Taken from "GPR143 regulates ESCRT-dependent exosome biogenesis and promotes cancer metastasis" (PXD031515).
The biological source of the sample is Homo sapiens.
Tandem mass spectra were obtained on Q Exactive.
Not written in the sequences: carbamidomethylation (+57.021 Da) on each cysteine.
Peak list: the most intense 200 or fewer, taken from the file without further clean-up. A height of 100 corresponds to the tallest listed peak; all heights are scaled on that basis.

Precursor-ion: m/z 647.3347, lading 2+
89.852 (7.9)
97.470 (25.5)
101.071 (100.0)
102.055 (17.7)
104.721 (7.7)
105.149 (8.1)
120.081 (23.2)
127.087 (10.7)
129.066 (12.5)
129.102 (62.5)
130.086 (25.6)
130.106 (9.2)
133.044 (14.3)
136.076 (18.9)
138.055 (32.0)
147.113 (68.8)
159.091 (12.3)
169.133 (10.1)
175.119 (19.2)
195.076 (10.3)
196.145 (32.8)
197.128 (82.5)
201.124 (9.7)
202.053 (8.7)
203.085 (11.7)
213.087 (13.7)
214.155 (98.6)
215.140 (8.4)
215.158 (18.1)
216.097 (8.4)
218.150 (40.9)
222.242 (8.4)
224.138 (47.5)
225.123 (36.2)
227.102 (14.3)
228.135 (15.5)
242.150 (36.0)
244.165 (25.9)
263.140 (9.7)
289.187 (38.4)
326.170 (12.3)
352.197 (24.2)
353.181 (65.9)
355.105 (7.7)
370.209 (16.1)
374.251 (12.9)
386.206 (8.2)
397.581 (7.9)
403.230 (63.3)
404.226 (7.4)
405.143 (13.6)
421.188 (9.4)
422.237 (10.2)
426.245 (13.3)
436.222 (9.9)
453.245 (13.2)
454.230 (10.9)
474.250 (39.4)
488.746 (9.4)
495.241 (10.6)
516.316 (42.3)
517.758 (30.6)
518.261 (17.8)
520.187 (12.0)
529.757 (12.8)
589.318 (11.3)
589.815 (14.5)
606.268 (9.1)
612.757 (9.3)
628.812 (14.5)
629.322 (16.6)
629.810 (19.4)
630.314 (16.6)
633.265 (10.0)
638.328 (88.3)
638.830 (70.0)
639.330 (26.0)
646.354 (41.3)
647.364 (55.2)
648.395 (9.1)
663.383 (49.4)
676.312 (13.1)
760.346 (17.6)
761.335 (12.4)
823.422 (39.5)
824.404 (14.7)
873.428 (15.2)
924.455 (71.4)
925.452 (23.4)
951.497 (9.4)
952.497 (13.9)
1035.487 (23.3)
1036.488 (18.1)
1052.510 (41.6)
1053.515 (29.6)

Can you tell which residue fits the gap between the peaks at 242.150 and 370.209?
The observed gap, 128.059, agrees with the residue mass of glutamine (Q), 128.059.

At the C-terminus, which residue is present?
That is lysine (K).

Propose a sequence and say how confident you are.
- QLQTCFINAAK: very strong

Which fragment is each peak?
101.07 a1; 120.08 F immonium; 129.10 y1-H2O; 130.09 y1-NH3; 130.11 y1-H2O isotope; 133.04 C(cam) immonium; 147.11 y1; 201.12 y2-NH3; 214.16 a2; 215.16 a2 isotope; 218.15 y2; 224.14 b2-H2O; 225.12 b2-NH3; 228.14 int. IN; 242.15 b2; 289.19 y3; 352.20 b3-H2O; 353.18 b3-NH3; 370.21 b3; 386.21 y4-NH3; 403.23 y4; 404.23 y4 isotope; 421.19 int. CFI; 453.25 b4-H2O; 454.23 b4-NH3; 516.32 y5; 517.76 y9-H2O++; 518.26 y9-H2O++ isotope; 638.33 parent-H2O++; 638.83 parent-H2O++ isotope; 639.33 parent-H2O++ 2nd isotope; 663.38 y6; 760.35 b6-H2O; 761.34 b6-NH3; 873.43 b7-H2O; 924.46 y8; 925.45 y8 isotope; 1035.49 y9-NH3; 1036.49 y9-NH3 isotope; 1052.51 y9; 1053.52 y9 isotope

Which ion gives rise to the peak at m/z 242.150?
Ion: b2. m/z: 242.150. Corresponds to the first 2 residues (QL), charge 1+.

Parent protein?
IQ calmodulin-binding motif-containing protein 1 (IQCB1, Q15051), residues 121 to 131.